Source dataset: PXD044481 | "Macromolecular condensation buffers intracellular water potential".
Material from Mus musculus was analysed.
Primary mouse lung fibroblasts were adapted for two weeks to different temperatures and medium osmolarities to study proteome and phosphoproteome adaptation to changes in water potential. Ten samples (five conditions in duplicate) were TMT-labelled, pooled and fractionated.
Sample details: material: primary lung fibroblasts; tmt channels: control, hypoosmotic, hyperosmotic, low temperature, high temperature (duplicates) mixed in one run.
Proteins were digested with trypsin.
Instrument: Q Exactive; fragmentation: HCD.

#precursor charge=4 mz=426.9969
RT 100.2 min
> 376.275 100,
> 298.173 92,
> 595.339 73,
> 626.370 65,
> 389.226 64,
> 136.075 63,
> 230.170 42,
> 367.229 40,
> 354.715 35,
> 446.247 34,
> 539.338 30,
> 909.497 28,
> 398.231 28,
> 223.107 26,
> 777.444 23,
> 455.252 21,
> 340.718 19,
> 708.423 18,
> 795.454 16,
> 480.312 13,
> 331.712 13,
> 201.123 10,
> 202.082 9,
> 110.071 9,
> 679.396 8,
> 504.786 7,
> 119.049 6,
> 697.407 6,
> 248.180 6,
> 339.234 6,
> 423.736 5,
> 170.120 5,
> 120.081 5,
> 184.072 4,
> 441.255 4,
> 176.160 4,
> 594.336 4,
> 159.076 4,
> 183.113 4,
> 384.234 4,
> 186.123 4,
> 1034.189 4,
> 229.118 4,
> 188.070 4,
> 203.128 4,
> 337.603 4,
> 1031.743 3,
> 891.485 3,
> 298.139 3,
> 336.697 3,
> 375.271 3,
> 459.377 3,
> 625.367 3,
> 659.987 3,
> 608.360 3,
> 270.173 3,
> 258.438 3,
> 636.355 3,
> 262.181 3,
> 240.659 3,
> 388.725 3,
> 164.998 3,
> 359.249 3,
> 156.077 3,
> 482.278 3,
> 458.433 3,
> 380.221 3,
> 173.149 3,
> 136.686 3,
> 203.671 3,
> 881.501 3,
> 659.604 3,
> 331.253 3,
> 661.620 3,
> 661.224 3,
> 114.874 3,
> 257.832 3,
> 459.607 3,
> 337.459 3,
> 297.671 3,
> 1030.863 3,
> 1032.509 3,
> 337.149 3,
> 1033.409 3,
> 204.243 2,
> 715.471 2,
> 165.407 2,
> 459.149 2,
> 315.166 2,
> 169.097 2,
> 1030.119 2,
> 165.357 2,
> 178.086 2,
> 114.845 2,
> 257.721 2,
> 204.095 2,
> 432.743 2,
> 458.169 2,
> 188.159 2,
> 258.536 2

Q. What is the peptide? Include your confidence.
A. {"(tmt)-HLDLSNVASYK(tmt)": "very strong"}

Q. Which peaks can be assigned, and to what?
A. 376.275 [y(1)], 298.173 [b(3)++], 595.339 [b(3)], 626.370 [y(3)], 389.226 [b(5)-H2O++], 136.075 [imm. Y], 230.170 [whole tag], 367.229 [b(1)], 354.715 [b(4)++], 446.247 [b(6)-H2O++], 539.338 [y(2)], 909.497 [b(6)], 398.231 [b(5)++], 777.444 [b(5)-H2O], 455.252 [b(6)++], 708.423 [b(4)], 795.454 [b(5)], 480.312 [b(2)], 201.123 [int. LS], 202.082 [int. SN], 110.071 [imm. H], 679.396 [y(4)-H2O], 504.786 [b(7)++], 697.407 [y(4)], 339.234 [a(1)], 184.072 [int. SN-H2O], 159.076 [int. AS], 183.113 [int. LS-H2O], 229.118 [int. LD], 891.485 [b(6)-H2O], 608.360 [y(3)-H2O], 270.173 [y(2)++], 240.659 [b(2)++], 359.249 [y(1)-NH3], 881.501 [a(6)], 315.166 [int. LSN]